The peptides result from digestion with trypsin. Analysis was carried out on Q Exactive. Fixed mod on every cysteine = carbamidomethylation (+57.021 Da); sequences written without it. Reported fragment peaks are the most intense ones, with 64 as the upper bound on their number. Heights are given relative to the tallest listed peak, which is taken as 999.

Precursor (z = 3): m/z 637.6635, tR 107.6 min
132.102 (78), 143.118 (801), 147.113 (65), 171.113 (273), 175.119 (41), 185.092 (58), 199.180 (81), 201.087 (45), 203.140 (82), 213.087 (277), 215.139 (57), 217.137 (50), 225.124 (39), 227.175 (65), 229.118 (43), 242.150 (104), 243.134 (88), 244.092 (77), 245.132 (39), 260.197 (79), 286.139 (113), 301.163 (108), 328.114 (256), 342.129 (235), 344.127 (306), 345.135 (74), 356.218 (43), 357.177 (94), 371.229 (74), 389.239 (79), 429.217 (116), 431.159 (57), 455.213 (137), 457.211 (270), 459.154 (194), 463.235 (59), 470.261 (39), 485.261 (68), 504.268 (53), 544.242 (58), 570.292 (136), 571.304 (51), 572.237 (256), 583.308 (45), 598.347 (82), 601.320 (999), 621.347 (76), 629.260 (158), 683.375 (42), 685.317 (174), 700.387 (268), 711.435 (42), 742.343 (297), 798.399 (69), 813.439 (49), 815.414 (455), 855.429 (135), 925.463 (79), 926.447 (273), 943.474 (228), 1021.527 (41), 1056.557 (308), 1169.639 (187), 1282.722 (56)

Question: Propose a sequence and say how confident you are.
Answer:
#1 GIDPDMIILQDVPDELK	0.99

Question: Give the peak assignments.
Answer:
a2	143.118
y1	147.113
b2	171.113
DP-28 internal	185.092
II-28 internal	199.180
DP internal	213.087
EL-28 internal	215.139
MI-28 internal	217.137
EL-18 internal	225.124
II internal	227.175
ID internal	229.118
LQ internal	242.150
EL internal	243.134
QD internal	244.092
MI internal	245.132
y2	260.197
b3	286.139
y5^2	301.163
DPD internal	328.114
PDE internal	342.129
PDM internal	344.127
LQD internal	357.177
y3-18	371.229
y3	389.239
PDEL internal	455.213
PDMI internal	457.211
DPDM internal	459.154
y8-18^2	463.235
ILQD internal	470.261
y4	504.268
PDMII internal	570.292
y5-18	583.308
y5	601.320
b6	629.260
PDMIIL internal	683.375
y6	700.387
b7	742.343
y7	815.414
b8	855.429
y8-18	925.463
y8-17	926.447
y8	943.474
y9	1056.557
y10	1169.639
y11	1282.722

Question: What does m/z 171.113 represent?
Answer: The ion observed at m/z 171.113 is b2. It represents the first 2 residues (GI), charge 1+.

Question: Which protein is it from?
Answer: Peptidase S41 (ctpA, A0A9W6LQM3, Methylocystis echinoides), residues 363 to 379; the same sequence is also encoded elsewhere (other genes: 2).

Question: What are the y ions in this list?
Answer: y1, y2, y3, y4, y5, y6, y7, y8, y9, y10 and y11.